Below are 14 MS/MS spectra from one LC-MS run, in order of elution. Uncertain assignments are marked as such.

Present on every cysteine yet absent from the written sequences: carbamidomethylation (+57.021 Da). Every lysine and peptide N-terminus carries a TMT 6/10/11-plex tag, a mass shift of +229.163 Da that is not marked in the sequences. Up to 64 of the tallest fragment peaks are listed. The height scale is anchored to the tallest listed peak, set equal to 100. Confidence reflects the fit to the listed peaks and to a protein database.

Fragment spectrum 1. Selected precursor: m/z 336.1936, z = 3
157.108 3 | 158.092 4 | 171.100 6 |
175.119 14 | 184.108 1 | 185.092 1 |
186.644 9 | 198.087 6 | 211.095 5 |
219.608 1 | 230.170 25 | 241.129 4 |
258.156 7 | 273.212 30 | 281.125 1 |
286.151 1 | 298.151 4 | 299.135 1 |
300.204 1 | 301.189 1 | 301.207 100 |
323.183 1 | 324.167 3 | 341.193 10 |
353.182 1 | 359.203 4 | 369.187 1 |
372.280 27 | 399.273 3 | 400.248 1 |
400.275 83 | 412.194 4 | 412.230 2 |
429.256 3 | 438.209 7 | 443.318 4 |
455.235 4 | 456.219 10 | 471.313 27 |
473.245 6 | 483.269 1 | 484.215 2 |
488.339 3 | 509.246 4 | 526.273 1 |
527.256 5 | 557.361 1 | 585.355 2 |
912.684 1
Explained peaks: none made
Leading candidate: unidentified

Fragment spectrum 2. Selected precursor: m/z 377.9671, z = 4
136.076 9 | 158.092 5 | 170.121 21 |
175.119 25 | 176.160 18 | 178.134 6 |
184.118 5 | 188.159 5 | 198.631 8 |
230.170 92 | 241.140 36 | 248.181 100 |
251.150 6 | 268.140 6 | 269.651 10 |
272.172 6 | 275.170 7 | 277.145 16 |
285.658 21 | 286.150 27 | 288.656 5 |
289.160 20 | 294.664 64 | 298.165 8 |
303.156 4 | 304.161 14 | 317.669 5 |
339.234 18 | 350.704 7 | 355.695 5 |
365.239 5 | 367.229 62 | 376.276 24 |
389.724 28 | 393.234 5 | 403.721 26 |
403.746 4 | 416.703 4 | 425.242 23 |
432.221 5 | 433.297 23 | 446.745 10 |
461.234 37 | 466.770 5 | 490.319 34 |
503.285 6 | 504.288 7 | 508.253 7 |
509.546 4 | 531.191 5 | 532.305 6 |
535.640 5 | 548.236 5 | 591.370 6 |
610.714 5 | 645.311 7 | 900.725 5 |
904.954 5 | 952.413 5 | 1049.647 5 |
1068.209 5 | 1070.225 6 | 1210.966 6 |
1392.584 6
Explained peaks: none made
Leading candidate: no confident match

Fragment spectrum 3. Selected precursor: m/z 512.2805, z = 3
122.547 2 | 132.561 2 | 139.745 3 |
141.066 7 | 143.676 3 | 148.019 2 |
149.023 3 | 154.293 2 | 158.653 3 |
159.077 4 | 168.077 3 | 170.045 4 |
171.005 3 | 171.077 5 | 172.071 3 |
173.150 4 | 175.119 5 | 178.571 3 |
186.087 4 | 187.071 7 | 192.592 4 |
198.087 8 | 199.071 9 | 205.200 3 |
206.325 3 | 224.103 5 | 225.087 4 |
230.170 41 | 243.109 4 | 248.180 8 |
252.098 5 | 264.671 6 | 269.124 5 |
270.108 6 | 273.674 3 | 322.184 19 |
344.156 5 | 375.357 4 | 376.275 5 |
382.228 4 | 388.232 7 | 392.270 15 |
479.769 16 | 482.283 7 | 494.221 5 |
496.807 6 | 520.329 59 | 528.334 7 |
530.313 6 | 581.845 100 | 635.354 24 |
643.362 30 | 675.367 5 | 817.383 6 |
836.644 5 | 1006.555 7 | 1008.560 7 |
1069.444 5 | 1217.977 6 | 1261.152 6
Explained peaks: none made
Leading candidate: unassigned

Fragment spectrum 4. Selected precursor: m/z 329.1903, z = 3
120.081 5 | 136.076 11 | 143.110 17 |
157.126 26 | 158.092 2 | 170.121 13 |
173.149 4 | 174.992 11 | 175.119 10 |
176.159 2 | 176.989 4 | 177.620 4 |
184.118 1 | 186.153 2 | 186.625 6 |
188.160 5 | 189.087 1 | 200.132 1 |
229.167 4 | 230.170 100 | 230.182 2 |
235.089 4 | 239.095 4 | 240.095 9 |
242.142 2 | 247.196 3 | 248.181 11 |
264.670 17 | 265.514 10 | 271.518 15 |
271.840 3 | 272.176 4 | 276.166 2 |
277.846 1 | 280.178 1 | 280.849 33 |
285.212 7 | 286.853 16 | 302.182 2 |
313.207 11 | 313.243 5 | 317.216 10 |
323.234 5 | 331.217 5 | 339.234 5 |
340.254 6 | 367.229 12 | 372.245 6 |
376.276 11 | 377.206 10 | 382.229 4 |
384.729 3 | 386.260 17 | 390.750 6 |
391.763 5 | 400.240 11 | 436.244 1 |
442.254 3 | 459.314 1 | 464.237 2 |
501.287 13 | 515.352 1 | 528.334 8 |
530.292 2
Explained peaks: none made
Leading candidate: no confident match

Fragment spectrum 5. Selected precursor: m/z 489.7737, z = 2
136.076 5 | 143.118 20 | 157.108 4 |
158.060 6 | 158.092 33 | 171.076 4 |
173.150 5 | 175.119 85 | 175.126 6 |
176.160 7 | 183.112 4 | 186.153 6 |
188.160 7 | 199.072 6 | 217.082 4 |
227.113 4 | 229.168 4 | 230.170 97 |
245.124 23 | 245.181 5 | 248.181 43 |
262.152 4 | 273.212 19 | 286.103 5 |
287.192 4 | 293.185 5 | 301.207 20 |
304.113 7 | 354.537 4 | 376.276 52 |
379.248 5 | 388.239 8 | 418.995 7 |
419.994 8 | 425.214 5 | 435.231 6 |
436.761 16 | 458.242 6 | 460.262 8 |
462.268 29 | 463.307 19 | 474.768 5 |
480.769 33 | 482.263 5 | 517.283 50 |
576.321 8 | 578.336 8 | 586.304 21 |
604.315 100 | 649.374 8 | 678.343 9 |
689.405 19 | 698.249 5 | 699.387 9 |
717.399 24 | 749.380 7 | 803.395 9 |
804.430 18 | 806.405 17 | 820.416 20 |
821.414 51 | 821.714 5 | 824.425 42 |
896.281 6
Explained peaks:
| m/z | ion |
|---|---|
| 175.119 | y1 |
| 262.152 | y2 |
| 462.268 | y4 |
| 678.343 | y6 |
| 301.207 | b1 |
| 388.239 | b2 |
| 517.283 | b3 |
| 604.315 | b4 |
| 717.399 | b5 |
| 804.430 | b6 |
| 157.108 | y1-H2O |
| 158.092 | y1-NH3 |
| 245.124 | y2-NH3 |
| 586.304 | b4-H2O |
| 699.387 | b5-H2O |
| 273.212 | a1 |
| 576.321 | a4 |
| 689.405 | a5 |
| 480.769 | precursor-H2O(2+) |
| 199.072 | internal SE-H2O |
| 217.082 | internal SE |
| 286.103 | internal SES-H2O |
| 304.113 | internal SES |
| 230.170 | intact tag |
Leading candidate: ASESISR, probable
PTMs: only the fixed ones; Elemental formula: C37[13C]4H72N11[15N]O15; Theoretical neutral mass: 977.5345 Da; Error: -1.7 ppm

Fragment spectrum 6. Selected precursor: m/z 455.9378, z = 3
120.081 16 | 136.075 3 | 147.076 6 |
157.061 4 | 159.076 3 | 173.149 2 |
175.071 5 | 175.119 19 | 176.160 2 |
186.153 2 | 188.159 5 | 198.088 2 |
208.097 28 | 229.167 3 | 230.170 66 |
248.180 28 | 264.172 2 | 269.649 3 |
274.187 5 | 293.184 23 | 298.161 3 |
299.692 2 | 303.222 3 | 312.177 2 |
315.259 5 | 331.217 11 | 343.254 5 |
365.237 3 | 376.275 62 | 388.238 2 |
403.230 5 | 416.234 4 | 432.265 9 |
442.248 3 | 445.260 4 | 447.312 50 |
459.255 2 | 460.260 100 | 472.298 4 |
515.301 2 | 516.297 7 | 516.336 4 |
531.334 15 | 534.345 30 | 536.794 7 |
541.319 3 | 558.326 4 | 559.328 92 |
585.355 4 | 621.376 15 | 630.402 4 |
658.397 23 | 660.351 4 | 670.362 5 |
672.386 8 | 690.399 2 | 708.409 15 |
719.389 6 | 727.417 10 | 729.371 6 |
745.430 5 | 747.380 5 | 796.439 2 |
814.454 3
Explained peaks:
| m/z | ion |
|---|---|
| 376.275 | y1 |
| 447.312 | y2 |
| 534.345 | y3 |
| 621.376 | y4 |
| 708.409 | y5 |
| 331.217 | b1 |
| 460.260 | b2 |
| 559.328 | b3 |
| 658.397 | b4 |
| 745.430 | b5 |
| 516.336 | y3-H2O |
| 690.399 | y5-H2O |
| 445.260 | y7-NH3(2+) |
| 442.248 | b2-H2O |
| 541.319 | b3-H2O |
| 727.417 | b5-H2O |
| 814.454 | b6-H2O |
| 303.222 | a1 |
| 432.265 | a2 |
| 531.334 | a3 |
| 630.402 | a4 |
| 147.076 | internal SS-CO |
| 157.061 | internal SS-H2O |
| 159.076 | internal SA |
| 175.071 | internal SS |
| 230.170 | intact tag |
Leading candidate: TEVVSSSAK, confident
PTMs: only the fixed ones; Elemental formula: C53[13C]8H106N12[15N]2O20; Theoretical neutral mass: 1364.7917 Da; Error: -0.1 ppm

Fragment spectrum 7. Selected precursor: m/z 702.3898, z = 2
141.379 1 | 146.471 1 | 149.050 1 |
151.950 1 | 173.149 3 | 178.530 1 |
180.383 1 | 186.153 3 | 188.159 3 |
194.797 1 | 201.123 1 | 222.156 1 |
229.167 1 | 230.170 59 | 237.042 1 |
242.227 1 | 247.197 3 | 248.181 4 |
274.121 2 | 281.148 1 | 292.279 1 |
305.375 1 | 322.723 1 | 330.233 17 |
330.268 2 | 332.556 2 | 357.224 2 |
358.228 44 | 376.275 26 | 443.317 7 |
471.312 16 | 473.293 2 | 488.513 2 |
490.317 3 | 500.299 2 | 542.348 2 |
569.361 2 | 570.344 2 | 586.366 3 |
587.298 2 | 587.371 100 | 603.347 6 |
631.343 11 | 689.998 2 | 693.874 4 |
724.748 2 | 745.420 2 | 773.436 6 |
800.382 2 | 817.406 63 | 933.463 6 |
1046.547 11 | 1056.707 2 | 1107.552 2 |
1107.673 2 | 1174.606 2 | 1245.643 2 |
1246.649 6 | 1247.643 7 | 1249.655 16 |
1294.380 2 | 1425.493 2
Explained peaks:
| m/z | ion |
|---|---|
| 376.275 | y1 |
| 490.317 | y2 |
| 587.371 | y3 |
| 773.436 | y5 |
| 933.463 | y6 |
| 1046.547 | y7 |
| 358.228 | b1 |
| 471.312 | b2 |
| 631.343 | b3 |
| 817.406 | b5 |
| 473.293 | y2-NH3 |
| 569.361 | y3-H2O |
| 570.344 | y3-NH3 |
| 800.382 | b5-NH3 |
| 330.233 | a1 |
| 443.317 | a2 |
| 603.347 | a3 |
| 693.874 | precursor-NH3(2+) |
| 274.121 | internal IC |
| 230.170 | intact tag |
Leading candidate: QICADPNK, confident
PTMs: only the fixed ones; Elemental formula: C54[13C]8H104N14[15N]2O18S; Theoretical neutral mass: 1402.7644 Da; Error: +0.4 ppm

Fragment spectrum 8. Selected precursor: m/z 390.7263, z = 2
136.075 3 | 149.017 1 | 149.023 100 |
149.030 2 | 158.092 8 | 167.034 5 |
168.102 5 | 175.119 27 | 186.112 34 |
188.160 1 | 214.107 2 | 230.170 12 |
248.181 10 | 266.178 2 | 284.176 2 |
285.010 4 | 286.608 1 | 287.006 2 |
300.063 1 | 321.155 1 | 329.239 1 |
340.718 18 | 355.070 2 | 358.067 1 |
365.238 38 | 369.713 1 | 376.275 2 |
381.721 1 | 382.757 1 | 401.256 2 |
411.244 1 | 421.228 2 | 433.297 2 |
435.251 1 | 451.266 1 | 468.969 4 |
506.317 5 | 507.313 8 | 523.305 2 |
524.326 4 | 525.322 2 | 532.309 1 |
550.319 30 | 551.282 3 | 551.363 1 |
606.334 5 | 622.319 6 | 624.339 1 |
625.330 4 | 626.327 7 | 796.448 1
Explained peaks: none made
Leading candidate: unidentified

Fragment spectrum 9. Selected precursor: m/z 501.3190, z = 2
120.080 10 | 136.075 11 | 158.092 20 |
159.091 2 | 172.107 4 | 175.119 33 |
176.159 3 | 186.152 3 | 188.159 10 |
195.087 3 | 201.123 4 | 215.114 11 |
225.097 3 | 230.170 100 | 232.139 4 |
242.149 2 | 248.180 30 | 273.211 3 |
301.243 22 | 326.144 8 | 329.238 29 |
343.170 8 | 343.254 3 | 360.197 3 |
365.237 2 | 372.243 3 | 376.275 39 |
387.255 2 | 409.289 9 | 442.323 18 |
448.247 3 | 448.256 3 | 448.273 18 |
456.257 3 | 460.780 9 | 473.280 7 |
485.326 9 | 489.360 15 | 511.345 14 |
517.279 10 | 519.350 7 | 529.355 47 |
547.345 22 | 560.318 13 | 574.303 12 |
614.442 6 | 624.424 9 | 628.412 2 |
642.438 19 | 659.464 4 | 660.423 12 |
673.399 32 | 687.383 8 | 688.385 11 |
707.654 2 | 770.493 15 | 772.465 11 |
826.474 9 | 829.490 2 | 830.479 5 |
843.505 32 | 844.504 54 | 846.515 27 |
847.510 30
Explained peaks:
| m/z | ion |
|---|---|
| 175.119 | y1 |
| 232.139 | y2 |
| 360.197 | y3 |
| 473.280 | y4 |
| 560.318 | y5 |
| 673.399 | y6 |
| 329.238 | b1 |
| 442.323 | b2 |
| 529.355 | b3 |
| 642.438 | b4 |
| 770.493 | b5 |
| 158.092 | y1-NH3 |
| 215.114 | y2-NH3 |
| 343.170 | y3-NH3 |
| 456.257 | y4-NH3 |
| 511.345 | b3-H2O |
| 624.424 | b4-H2O |
| 301.243 | a1 |
| 614.442 | a4 |
| 230.170 | intact tag |
Leading candidate: VLSLQGR, probable
PTMs: only the fixed ones; Elemental formula: C41[13C]4H81N12[15N]O12; Theoretical neutral mass: 1000.6232 Da; Error: +0.2 ppm

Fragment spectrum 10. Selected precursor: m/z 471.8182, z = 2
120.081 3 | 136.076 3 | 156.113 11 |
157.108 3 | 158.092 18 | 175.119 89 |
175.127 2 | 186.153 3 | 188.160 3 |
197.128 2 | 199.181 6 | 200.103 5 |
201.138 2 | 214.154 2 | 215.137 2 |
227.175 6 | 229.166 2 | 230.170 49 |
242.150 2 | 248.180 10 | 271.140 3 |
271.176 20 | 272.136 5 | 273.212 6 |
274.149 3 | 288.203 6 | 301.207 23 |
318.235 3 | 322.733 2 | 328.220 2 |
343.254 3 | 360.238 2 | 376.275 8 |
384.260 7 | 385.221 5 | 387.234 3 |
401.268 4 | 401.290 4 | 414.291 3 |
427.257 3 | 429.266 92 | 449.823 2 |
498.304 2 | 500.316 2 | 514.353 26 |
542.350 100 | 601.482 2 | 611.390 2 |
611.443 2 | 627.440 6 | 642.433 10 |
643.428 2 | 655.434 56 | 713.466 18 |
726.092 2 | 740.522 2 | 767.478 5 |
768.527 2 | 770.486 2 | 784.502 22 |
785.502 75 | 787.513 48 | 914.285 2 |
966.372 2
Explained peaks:
| m/z | ion |
|---|---|
| 175.119 | y1 |
| 288.203 | y2 |
| 401.290 | y3 |
| 642.433 | y6 |
| 301.207 | b1 |
| 429.266 | b3 |
| 542.350 | b4 |
| 655.434 | b5 |
| 157.108 | y1-H2O |
| 158.092 | y1-NH3 |
| 271.176 | y2-NH3 |
| 384.260 | y3-NH3 |
| 273.212 | a1 |
| 401.268 | a3 |
| 514.353 | a4 |
| 627.440 | a5 |
| 199.181 | internal LL-CO |
| 227.175 | internal LL |
| 242.150 | internal AGL |
| 230.170 | intact tag |
Leading candidate: AAGLLIR, possible; or AAGLLLR, unlikely; or AAGILLR, unlikely

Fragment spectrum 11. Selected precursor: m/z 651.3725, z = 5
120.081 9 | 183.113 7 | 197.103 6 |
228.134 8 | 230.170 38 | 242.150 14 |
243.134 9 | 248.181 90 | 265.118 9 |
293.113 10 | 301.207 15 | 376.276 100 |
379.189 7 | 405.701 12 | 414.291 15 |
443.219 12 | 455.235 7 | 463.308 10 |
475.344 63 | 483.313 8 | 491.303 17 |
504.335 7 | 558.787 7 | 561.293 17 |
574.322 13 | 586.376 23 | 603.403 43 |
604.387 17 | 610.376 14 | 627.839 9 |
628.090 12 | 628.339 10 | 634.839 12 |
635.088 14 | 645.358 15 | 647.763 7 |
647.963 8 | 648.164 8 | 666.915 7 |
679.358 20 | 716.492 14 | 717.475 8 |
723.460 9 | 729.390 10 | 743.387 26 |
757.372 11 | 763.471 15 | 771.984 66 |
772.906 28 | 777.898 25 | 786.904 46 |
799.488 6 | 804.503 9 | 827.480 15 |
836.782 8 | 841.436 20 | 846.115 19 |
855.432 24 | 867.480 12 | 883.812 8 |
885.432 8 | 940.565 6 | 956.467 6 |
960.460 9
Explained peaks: none made
Leading candidate: unknown

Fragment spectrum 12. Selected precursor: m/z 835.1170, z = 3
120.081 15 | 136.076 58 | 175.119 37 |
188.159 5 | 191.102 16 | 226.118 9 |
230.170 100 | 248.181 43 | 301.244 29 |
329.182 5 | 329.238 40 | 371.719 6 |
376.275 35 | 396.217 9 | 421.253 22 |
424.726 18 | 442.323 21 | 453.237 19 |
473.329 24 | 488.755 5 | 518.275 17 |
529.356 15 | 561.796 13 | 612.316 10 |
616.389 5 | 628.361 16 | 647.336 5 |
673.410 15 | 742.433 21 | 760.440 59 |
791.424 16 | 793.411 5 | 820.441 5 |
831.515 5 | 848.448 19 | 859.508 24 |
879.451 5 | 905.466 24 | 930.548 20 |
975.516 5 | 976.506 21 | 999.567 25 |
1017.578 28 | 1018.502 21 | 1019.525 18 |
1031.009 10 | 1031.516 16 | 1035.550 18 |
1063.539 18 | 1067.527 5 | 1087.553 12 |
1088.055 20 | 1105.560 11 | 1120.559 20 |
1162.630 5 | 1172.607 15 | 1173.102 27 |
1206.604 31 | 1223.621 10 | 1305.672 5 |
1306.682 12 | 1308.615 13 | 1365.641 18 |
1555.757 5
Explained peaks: none made
Leading candidate: none found

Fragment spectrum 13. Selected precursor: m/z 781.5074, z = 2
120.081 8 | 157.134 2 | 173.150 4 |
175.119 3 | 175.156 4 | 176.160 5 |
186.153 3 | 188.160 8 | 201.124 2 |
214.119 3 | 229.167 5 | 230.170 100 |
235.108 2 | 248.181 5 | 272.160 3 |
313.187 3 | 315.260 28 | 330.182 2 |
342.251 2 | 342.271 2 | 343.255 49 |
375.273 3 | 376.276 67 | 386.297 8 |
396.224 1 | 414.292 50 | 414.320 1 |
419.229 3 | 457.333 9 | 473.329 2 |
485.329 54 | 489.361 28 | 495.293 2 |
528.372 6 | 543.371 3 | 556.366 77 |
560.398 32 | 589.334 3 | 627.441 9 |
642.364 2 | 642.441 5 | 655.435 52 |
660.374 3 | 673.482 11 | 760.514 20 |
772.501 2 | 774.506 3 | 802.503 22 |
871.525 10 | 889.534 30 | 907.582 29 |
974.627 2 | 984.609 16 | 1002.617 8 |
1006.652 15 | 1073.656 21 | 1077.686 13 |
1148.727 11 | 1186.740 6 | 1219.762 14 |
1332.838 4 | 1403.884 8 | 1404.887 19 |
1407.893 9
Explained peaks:
| m/z | ion |
|---|---|
| 376.276 | y1 |
| 489.361 | y2 |
| 560.398 | y3 |
| 673.482 | y4 |
| 760.514 | y5 |
| 907.582 | y6 |
| 1006.652 | y7 |
| 1077.686 | y8 |
| 1148.727 | y9 |
| 1219.762 | y10 |
| 343.255 | b1 |
| 414.292 | b2 |
| 485.329 | b3 |
| 556.366 | b4 |
| 655.435 | b5 |
| 802.503 | b6 |
| 889.534 | b7 |
| 1002.617 | b8 |
| 1073.656 | b9 |
| 1186.740 | b10 |
| 543.371 | y3-NH3 |
| 871.525 | b7-H2O |
| 984.609 | b8-H2O |
| 315.260 | a1 |
| 386.297 | a2 |
| 457.333 | a3 |
| 528.372 | a4 |
| 627.441 | a5 |
| 774.506 | a6 |
| 974.627 | a8 |
| 772.501 | precursor-H2O(2+) |
| 201.124 | internal SL |
| 214.119 | internal AAA |
| 235.108 | internal FS |
| 272.160 | internal SLA |
| 313.187 | internal AAAV |
| 419.229 | internal FSLA |
| 120.081 | immonium F |
| 230.170 | intact tag |
Leading candidate: LAAAVFSLAIK, confident
PTMs: only the fixed ones; Elemental formula: C69[13C]8H130N14[15N]2O17; Theoretical neutral mass: 1561.0009 Da; Error: -0.4 ppm

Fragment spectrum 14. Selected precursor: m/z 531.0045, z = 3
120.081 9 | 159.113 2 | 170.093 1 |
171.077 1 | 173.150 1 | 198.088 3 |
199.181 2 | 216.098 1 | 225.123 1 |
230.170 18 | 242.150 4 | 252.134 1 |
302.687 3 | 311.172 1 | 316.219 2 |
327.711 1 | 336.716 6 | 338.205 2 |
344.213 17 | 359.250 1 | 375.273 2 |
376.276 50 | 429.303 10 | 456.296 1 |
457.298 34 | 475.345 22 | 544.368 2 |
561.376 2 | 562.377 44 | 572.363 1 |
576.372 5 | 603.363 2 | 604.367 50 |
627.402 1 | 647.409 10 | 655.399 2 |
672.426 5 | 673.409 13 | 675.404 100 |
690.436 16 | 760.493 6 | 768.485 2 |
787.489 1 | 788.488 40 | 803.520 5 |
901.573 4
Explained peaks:
| m/z | ion |
|---|---|
| 376.276 | y1 |
| 475.345 | y2 |
| 562.377 | y3 |
| 690.436 | y4 |
| 803.520 | y5 |
| 344.213 | b1 |
| 457.298 | b2 |
| 604.367 | b3 |
| 675.404 | b4 |
| 788.488 | b5 |
| 901.573 | b6 |
| 359.250 | y1-NH3 |
| 544.368 | y3-H2O |
| 672.426 | y4-H2O |
| 673.409 | y4-NH3 |
| 336.716 | y4-H2O(2+) |
| 316.219 | a1 |
| 429.303 | a2 |
| 576.372 | a3 |
| 647.409 | a4 |
| 760.493 | a5 |
| 198.088 | internal QS-H2O |
| 216.098 | internal QS |
| 242.150 | internal LQ |
| 120.081 | immonium F |
| 230.170 | intact tag |
Leading candidate: NIFAILQSVK, confident
PTMs: only the fixed ones; Elemental formula: C69[13C]8H129N15[15N]2O18; Theoretical neutral mass: 1589.9911 Da; Error: +0.4 ppm

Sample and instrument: The biological source of the sample is Homo sapiens. Enzyme used for proteolysis: trypsin. Mass spectrometer: Q Exactive. Fragmentation method: HCD.